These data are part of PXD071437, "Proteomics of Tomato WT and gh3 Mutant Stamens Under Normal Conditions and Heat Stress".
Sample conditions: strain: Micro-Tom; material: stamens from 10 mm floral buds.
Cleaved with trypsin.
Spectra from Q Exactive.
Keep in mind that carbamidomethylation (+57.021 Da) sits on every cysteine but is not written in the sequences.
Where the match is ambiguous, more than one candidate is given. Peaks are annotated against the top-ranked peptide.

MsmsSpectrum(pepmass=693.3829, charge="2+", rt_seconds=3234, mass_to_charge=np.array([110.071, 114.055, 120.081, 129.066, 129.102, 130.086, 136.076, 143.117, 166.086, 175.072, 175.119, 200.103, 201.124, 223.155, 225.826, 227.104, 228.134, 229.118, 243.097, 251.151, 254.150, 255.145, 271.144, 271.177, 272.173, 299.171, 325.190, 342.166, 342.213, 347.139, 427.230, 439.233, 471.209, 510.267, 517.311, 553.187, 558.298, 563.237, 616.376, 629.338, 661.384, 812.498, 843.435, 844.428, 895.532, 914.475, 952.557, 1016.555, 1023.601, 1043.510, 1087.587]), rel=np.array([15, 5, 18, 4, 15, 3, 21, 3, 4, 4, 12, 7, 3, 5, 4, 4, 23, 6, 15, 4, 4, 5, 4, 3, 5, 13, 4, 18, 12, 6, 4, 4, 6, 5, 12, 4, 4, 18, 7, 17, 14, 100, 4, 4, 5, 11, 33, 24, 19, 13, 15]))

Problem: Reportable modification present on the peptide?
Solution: Yes. Modification(s): oxidation on M7.

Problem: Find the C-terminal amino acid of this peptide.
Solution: Arginine, i.e. R.

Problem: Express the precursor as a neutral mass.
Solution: Mass (neutral) 1384.751 Da, computed as (m/z − 1.00728) × 2.

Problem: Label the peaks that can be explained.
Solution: 175.119 -> y1 +R, 517.311 -> y5, 616.376 -> y6 +V, 812.498 -> y8 +PV, 1016.555 -> y10 +GM[Oxidation], 1087.587 -> y11 +A, 129.066 -> b2 +AG, 228.134 -> b3 +V, 299.171 -> b4 +A, 427.230 -> b6 +AG, 895.532 -> y9-CH4SO, 952.557 -> y10-CH4SO, 1023.601 -> y11-CH4SO, 510.267 -> b7-CH4SO, 271.177 -> a4, 661.384 -> parent-CH4SO++, 200.103 -> int. AAG, 347.139 -> int. AAGM[Oxidation]

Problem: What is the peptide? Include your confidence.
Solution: {"AGVAAGM[Oxidation]PVVGLATR": "99%"}

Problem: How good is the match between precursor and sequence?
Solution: The error is +1.1 ppm, given a calculated m/z of 693.3821.

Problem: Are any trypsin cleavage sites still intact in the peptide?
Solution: No, none.